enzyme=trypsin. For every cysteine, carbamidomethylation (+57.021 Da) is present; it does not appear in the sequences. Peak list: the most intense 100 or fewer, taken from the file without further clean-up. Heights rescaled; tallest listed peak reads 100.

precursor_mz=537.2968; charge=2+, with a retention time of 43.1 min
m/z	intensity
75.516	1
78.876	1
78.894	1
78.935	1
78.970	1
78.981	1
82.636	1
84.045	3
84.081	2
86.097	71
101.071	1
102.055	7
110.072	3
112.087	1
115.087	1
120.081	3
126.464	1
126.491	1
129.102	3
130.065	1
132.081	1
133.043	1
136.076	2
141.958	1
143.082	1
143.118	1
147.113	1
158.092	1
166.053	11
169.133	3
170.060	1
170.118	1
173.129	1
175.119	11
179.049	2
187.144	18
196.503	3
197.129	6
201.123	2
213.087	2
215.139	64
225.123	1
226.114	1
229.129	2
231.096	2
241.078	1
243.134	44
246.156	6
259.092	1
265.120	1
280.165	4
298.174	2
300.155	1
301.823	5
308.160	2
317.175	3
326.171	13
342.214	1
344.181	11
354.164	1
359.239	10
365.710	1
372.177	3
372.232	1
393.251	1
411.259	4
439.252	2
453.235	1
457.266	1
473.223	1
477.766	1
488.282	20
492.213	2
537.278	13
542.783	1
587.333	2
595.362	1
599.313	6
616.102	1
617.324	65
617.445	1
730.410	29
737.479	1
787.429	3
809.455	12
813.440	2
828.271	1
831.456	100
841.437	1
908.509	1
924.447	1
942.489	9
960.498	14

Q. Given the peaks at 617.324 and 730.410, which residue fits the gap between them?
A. Spacing 113.086 -> leucine or isoleucine (L/I), residue mass 113.084.

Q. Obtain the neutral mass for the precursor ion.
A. Taking the proton mass 1.00728 off the m/z and then multiplying by 2 gives 1072.579 Da.

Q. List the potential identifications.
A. {"LETIEELAR": "99%"}

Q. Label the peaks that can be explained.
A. 831.456 y7; 86.097 immonium L/I; 617.324 y5; 215.139 a2; 243.134 b2; 730.410 y6; 488.282 y4; 960.498 y8; 326.171 b3-H2O; 344.181 b3; 175.119 y1; 359.239 y3; 942.489 y8-H2O; 102.055 immonium E; 246.156 y2; 599.313 y5-H2O; 84.045 immonium E-H2O; 372.177 internal-IEE; 231.096 internal-ET; 213.087 internal-ET-H2O; 813.440 y7-H2O; 439.252 b4-H2O; 229.129 y2-NH3; 354.164 internal-IEE-H2O; 259.092 internal-EE; 342.214 y3-NH3; 158.092 y1-NH3; 473.223 internal-ETIE; 225.123 b2-H2O; 457.266 b4; 365.710 y6++; 112.087 immonium R-NH3

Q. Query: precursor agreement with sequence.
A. Calculated m/z: 537.2955; error: +2.4 ppm.